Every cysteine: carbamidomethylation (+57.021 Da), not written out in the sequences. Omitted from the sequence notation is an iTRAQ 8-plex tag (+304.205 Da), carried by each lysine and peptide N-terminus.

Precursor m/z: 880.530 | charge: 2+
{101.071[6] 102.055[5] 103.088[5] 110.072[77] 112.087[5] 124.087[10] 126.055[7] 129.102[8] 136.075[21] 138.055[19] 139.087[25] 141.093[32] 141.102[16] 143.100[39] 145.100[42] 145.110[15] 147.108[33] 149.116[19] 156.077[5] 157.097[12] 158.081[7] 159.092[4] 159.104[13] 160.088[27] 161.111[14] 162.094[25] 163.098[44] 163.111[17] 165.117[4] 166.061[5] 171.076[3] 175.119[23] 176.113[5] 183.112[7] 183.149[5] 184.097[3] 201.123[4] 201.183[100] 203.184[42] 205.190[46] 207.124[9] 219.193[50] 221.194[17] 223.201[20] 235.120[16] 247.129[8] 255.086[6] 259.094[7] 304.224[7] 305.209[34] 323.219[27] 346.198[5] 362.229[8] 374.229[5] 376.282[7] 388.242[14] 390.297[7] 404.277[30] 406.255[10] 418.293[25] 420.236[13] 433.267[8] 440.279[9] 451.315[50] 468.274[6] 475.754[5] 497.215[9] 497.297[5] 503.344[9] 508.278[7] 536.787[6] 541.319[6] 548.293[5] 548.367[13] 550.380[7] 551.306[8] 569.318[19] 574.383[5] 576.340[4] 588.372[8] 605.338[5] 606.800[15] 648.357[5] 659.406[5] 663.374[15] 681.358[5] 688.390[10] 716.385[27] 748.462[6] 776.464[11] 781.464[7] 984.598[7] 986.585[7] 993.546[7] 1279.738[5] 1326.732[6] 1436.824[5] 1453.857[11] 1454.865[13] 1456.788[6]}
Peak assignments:
mz,ion
451.315,y1 +K
550.380,y2 +V
984.598,y6
418.293,b1 +L
663.374,b3 +MN
776.464,b4 +L
986.585,b6 +PL
390.297,a1
748.462,a4
110.072,Imm-H
305.209,cleaved tag
Candidates:
  LMNLPLHSVK (fairly confident)
Modified residues: only the fixed ones
Calculated mass: 1759.0640 Da
Bond coverage: 6 of 9
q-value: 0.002
Source protein: Protein Niban 1 (NIBAN1, Q9BZQ8)
Protein positions: 396-405

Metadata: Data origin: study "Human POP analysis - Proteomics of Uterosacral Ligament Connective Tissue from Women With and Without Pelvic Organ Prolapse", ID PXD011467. Derived from Homo sapiens. Sample conditions: material: uterosacral ligament connective tissue. Peptides were generated by digestion with trypsin. Acquisition was done on Q Exactive.